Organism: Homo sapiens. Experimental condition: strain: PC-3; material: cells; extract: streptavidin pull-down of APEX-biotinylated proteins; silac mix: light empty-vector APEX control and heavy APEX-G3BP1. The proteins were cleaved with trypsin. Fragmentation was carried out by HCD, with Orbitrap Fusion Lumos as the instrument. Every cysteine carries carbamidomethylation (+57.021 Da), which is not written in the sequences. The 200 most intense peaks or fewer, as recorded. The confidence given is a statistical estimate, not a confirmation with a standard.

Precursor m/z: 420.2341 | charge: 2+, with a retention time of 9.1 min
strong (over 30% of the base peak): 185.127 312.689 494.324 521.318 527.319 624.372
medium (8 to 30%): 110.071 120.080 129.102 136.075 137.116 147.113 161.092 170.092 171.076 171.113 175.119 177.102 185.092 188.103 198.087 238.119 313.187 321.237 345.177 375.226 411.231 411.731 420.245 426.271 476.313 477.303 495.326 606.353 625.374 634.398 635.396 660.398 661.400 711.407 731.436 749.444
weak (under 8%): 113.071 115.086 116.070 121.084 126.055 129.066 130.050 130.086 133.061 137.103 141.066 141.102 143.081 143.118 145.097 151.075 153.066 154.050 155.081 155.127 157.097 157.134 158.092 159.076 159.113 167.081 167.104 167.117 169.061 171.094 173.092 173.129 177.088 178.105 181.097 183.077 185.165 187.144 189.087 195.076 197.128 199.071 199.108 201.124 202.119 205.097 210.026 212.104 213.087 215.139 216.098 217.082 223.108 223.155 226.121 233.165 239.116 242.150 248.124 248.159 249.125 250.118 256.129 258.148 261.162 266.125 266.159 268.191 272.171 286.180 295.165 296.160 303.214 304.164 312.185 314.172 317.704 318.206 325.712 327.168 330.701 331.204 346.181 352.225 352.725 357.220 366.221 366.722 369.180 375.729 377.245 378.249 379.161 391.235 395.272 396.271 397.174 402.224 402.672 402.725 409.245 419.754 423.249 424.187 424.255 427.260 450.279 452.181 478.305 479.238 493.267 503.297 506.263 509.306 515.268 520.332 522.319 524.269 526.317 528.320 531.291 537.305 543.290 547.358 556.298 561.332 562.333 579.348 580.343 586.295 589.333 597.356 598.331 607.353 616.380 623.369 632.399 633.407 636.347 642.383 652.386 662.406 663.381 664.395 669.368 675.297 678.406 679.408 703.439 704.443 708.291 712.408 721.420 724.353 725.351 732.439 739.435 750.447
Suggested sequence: QSPTLQR(+10.01), probability 0.99
PTMs: a heavy SILAC label on R7 | Calculated mass: 838.4536 Da | Precursor error: +0.0 ppm | Explained intensity: 28% | Bond coverage: 6 of 6 | Source protein: Ubiquitin carboxyl-terminal hydrolase 14 (USP14, P54578) | Location: 301-307 | Organism: Homo sapiens
Interpreted peaks:
ion	m/z
y1	185.127
y2	313.187
y3	426.271
y4	527.319
y5	624.372
y5++	312.689
y6	711.407
b2	216.098
y1-H2O	167.117
y2-NH3	296.160
y3-NH3	409.245
y4-H2O	509.306
b2-H2O	198.087
b2-NH3	199.071
b4-NH3	397.174
a2	188.103
precursor-H2O++	411.231
precursor-H2O++ isotope	411.731
y4 isotope	528.320
y5 isotope	625.374
y6 isotope	712.408